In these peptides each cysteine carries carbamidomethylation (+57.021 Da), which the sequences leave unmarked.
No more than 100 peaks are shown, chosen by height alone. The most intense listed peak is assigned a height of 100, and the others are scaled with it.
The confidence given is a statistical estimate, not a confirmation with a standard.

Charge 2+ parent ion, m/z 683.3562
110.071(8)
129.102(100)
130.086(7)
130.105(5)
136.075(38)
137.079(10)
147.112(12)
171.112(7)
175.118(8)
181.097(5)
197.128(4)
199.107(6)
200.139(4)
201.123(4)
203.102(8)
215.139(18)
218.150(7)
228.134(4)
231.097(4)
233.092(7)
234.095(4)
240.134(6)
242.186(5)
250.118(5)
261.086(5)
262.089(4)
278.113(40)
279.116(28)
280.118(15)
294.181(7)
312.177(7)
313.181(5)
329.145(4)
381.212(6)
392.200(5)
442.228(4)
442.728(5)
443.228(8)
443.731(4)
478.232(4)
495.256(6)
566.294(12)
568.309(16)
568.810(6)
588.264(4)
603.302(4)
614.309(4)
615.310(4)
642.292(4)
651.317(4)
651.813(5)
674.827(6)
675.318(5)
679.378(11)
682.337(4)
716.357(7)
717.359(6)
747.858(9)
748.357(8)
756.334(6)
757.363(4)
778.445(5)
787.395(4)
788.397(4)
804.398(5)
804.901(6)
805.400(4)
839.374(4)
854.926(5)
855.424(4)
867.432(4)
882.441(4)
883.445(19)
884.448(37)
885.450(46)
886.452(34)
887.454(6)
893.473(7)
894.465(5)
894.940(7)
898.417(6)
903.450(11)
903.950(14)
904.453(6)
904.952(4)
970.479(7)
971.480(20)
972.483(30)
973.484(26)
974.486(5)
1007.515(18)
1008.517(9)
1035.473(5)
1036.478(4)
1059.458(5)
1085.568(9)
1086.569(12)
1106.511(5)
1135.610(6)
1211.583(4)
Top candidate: TEKNDVIANYAK
Chance of being right: 0.99
Close rivals: -
Theoretical neutral mass: 1364.6936 Da
Observed mass: 1364.698 Da
Order not shown by the fragments: T1-E2
Peak assignments: y1-18 at 129.102; imm. Y at 136.075; y9 at 1007.515; y10(2+) at 568.309; y1 at 147.112; y5 at 566.294; y6 at 679.378; imm. Y iso1 at 137.079; y9 iso1 at 1008.517; a2 at 203.102; y1-17 at 130.086; y2 at 218.150; y8 at 893.473; y4 at 495.256; y10 at 1135.610; y10(2+) iso1 at 568.810; y3 at 381.212; y7 at 778.445; y1-18 iso1 at 130.105; b7-17(2+) at 392.200; y2-17 at 201.123; NDVI internal at 442.228; b2 at 231.097; y4-17 at 478.232; NDV internal at 329.145; b5 at 588.264; y2-18 at 200.139

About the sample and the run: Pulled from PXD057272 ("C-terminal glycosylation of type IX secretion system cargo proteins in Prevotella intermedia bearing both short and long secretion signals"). The material is from Prevotella intermedia ATCC 25611 = DSM 20706. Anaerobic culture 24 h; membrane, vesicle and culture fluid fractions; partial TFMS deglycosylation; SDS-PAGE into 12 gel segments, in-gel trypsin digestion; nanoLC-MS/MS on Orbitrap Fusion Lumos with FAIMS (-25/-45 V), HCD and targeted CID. Experimental condition: strain: ATCC 25611; medium: brain-heart infusion and tryptic soy broth with hemin, vitamin K and cysteine; time: 24 h growth. Protein cleavage by trypsin. Acquisition was done on Orbitrap Fusion Lumos.